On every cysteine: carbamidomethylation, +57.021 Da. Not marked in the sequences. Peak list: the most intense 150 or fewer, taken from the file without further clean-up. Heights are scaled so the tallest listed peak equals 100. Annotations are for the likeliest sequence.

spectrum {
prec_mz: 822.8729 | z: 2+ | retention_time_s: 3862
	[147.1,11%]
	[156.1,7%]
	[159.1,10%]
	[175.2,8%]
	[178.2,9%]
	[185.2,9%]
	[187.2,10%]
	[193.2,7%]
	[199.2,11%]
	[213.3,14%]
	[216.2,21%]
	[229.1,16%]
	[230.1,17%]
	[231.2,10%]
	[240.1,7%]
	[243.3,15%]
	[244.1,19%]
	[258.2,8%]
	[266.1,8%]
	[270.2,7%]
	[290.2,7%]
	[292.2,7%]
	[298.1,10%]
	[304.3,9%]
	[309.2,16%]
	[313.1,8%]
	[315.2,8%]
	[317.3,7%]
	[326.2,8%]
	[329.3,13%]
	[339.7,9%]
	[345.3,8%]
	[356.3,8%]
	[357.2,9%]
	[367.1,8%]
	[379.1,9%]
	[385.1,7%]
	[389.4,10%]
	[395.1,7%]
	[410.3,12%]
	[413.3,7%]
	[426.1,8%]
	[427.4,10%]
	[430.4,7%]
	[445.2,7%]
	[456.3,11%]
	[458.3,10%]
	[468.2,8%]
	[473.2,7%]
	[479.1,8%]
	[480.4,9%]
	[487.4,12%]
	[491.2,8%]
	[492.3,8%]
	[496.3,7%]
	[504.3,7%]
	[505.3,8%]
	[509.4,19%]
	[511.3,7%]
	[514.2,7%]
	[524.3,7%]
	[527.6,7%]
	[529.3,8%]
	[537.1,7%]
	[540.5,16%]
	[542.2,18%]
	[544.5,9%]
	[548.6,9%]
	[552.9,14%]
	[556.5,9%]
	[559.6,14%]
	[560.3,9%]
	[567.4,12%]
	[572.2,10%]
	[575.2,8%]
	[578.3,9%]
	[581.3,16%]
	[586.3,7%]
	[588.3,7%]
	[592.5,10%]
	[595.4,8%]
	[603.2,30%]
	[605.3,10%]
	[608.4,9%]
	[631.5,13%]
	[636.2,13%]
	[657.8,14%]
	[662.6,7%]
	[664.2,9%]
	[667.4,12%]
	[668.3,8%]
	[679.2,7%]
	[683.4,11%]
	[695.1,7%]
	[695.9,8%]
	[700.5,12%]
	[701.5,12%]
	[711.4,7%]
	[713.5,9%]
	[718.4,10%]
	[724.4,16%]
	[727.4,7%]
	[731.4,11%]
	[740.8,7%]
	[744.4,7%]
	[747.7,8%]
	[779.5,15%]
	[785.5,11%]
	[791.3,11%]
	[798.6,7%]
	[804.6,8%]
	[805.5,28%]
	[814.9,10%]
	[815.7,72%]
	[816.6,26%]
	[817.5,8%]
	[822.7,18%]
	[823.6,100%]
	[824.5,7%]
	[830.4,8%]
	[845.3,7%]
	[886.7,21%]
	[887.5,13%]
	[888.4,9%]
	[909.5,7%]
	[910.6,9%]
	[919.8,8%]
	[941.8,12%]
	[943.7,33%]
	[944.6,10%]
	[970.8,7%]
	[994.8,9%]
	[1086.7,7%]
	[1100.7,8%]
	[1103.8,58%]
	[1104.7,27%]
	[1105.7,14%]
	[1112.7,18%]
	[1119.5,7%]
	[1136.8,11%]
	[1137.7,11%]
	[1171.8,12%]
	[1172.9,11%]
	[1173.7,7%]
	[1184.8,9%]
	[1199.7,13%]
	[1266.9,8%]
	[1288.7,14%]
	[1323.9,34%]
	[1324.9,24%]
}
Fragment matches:
304.3 b3-H2O
389.4 y3
524.3 b5-H2O
542.2 b5
718.4 y6
815.7 y7
816.6 y7 iso1
830.4 b8
886.7 y8
909.5 b9-H2O
943.7 y9
944.6 y9 iso1
1103.8 y10
1104.7 y10 iso1
1266.9 y11
1323.9 y12
1324.9 y12 iso1
Plausible peptides:
- SSM[+15.9949]GYCGAPDLTTLR (confidence 99%)
Modifications: oxidation on M3 | Explained intensity: 21% | Bonds covered: 8 of 14 | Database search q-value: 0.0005 | Measured neutral mass: 1643.731 Da

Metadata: Digestion enzyme: trypsin. Frag. method: HCD. The fragment scans are low resolution (about ±0.5 m/z).